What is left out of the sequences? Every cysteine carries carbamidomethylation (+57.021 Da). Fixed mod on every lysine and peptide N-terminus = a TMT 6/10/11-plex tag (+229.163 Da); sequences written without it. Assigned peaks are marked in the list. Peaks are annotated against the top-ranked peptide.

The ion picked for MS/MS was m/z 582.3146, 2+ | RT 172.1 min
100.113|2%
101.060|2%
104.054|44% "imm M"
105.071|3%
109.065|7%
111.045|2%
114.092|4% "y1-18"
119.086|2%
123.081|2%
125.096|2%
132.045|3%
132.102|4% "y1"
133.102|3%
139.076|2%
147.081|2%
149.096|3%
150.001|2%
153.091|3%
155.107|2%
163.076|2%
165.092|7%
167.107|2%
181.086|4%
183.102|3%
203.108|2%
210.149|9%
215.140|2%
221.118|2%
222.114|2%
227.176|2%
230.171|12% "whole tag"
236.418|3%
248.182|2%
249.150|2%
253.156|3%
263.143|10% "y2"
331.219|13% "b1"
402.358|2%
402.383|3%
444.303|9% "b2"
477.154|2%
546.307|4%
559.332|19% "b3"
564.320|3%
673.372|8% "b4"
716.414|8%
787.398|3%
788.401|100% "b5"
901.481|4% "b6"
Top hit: TLDNDIML, probability 99%
Modifications: only the fixed ones
Monoisotopic mass: 1162.6107 Da
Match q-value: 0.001
Neutral mass: 1162.615 Da
Cleavage: one end was not made by the enzyme

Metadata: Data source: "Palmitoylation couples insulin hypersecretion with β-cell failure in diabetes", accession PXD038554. The analysed material came from Mus musculus. The study asks how the depalmitoylation enzyme APT1 (Lypla1) shapes insulin secretion and β-cell failure in diabetes. Palmitoylated proteins were enriched by acyl-resin assisted capture from pancreatic islets of APT1 global knockout mice and profiled by TMT-labelled proteomics to find APT1 substrates, leading to Scamp1. Recorded for this sample: material: pancreatic islets; extract: acyl-RAC palmitoylated protein enrichment. The sample was digested using trypsin. Acquisition was done on Q Exactive HF.